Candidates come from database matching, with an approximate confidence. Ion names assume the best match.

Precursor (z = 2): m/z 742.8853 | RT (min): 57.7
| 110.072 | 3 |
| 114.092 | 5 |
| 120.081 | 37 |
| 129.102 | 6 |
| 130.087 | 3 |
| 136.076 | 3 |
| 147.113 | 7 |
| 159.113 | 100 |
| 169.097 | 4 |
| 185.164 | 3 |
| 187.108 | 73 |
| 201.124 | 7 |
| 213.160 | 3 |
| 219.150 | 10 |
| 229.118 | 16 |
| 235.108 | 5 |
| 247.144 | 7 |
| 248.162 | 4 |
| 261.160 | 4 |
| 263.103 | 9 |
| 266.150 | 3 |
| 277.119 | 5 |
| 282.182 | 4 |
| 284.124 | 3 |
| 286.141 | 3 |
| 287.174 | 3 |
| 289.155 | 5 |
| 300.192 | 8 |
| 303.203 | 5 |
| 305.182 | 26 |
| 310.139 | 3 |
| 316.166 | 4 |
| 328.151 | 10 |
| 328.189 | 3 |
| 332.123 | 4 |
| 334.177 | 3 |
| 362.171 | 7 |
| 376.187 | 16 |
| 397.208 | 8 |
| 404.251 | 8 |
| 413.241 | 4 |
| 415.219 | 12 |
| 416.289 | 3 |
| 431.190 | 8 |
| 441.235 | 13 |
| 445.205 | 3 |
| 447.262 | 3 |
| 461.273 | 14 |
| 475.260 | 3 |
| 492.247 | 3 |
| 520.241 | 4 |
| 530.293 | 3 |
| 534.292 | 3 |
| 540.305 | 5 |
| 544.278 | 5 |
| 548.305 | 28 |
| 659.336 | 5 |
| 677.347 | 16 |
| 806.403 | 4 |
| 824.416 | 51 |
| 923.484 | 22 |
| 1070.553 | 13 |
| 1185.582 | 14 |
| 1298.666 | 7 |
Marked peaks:
mz,ion
147.113,y1+
248.162,y2+
305.182,y3+
404.251,y4+
461.273,y5+
548.305,y6+
677.347,y7+
824.416,y8+
923.484,y9+
1070.553,y10+
1185.582,y11+
1298.666,y12+
187.108,b2+
300.192,b3+
415.219,b4+
129.102,y1-H2O+
130.087,y1-NH3+
287.174,y3-H2O+
530.293,y6-H2O+
659.336,y7-H2O+
806.403,y8-H2O+
169.097,b2-H2O+
282.182,b3-H2O+
397.208,b4-H2O+
544.278,b5-H2O+
159.113,a2+
185.164,internal VL-CO
201.124,internal LD-CO
213.160,internal VL
219.150,internal FV-CO
229.118,internal LD
235.108,internal DF-CO
247.144,internal FV
263.103,internal DF
277.119,internal FE
328.189,internal VLD
362.171,internal DFV
376.187,internal LDF
120.081,F immonium
Peptide: SVLDFVFESGVGTK
Est. probability: 0.99
Not ruled out: none
Elemental formula: C68H105N15O22
Error: +0.1 ppm
Bond coverage: 12 of 13
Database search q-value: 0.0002
Neutral mass: 1483.756 Da
Cleavage: one end was not made by the enzyme
Residues whose order the peaks leave open: S1-V2

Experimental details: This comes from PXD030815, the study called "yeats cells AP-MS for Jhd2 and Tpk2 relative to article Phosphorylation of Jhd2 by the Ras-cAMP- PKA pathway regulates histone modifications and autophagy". Sample organism: Saccharomyces cerevisiae. Conditions of this sample: material: affinity-purified protein complexes from cell lysate; medium: YPD rich medium; time: grown to OD600 1.0; extract: anti-FLAG or IgG bead affinity purification, on-bead trypsin digest. Proteolysis: trypsin. Fragment spectra were generated by HCD and measured on Q Exactive HF.